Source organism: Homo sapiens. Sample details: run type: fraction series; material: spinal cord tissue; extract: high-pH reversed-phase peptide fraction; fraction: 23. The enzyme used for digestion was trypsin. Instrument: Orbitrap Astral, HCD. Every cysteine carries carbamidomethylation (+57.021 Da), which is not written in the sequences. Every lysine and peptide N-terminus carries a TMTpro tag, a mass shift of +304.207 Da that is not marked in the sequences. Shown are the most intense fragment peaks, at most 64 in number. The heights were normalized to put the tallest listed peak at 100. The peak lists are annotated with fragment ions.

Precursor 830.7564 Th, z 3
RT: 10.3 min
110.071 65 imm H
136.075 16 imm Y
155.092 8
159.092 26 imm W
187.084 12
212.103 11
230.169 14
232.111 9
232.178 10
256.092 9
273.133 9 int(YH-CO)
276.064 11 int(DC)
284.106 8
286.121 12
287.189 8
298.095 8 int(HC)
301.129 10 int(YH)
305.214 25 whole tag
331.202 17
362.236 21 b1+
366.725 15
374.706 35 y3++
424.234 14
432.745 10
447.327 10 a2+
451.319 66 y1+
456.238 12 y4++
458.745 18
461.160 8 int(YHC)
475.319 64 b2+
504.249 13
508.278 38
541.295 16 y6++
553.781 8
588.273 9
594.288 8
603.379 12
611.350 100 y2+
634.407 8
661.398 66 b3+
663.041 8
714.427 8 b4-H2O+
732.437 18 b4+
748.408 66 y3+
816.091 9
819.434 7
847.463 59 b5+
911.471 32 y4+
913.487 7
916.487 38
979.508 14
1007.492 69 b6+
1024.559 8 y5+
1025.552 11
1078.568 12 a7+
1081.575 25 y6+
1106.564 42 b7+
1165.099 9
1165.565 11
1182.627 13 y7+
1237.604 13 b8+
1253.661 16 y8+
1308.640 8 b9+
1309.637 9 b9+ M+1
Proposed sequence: GLWADCVMATGLYHCK
Assignment confidence: 99%
Runners-up: none found
Monoisotopic mass: 2489.2515 Da
Error: -1.6 ppm
Share of listed intensity explained: 71%
Backbone bonds with an ion: 15 of 15
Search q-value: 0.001
Protein: Claudin-11 (CLDN11, O75508)
Location: 51-66
Organism: Homo sapiens